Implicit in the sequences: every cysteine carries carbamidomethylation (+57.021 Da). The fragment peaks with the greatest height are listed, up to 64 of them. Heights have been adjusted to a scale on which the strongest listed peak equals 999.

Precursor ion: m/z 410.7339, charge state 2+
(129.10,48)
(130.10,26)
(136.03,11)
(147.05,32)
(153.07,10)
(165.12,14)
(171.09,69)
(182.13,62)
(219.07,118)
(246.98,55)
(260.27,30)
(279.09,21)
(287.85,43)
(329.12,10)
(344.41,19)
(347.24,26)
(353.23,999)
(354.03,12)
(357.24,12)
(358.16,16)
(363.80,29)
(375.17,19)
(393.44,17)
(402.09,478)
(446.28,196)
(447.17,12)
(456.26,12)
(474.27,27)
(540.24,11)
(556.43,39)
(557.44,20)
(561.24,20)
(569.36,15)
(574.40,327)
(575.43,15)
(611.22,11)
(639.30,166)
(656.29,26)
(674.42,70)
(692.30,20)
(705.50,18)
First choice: DMKVSLK
Estimated confidence: 99%
Not ruled out: none close
PTMs: none
Theoretical neutral mass: 819.4524 Da
Error: +1.0 ppm
Intensity explained: 79%
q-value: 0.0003
Observed mass: 819.453 Da
Specificity: one end was not made by the enzyme
Stretches of unproven order: none
Fragment assignments:
(129.10,48) "y1-18"
(130.10,26) "unassigned"
(136.03,11) "unassigned"
(147.05,32) "y1"
(153.07,10) "unassigned"
(165.12,14) "unassigned"
(171.09,69) "unassigned"
(182.13,62) "unassigned"
(219.07,118) "a2"
(246.98,55) "b2"
(260.27,30) "y2"
(279.09,21) "unassigned"
(287.85,43) "y5^2+"
(329.12,10) "unassigned"
(344.41,19) "unassigned"
(347.24,26) "unassigned"
(353.23,999) "y6^2+"
(354.03,12) "unassigned"
(357.24,12) "unassigned"
(358.16,16) "unassigned"
(363.80,29) "unassigned"
(375.17,19) "unassigned"
(393.44,17) "unassigned"
(402.09,478) "parent-18^2+"
(446.28,196) "y4"
(447.17,12) "y4 isotope"
(456.26,12) "unassigned"
(474.27,27) "b4"
(540.24,11) "unassigned"
(556.43,39) "y5-18"
(557.44,20) "unassigned"
(561.24,20) "unassigned"
(569.36,15) "unassigned"
(574.40,327) "y5"
(575.43,15) "y5 isotope"
(611.22,11) "unassigned"
(639.30,166) "unassigned"
(656.29,26) "b6-18"
(674.42,70) "b6"
(692.30,20) "unassigned"
(705.50,18) "unassigned"

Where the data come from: Taxonomy: Homo sapiens. Sample details: method: Orbitrap Fusion Lumos, chymotrypsin digest, CID. The protein sample was treated with chymotrypsin for digestion. Which fragmentation method? CID. Expect fragment mass errors of up to 0.5 m/z.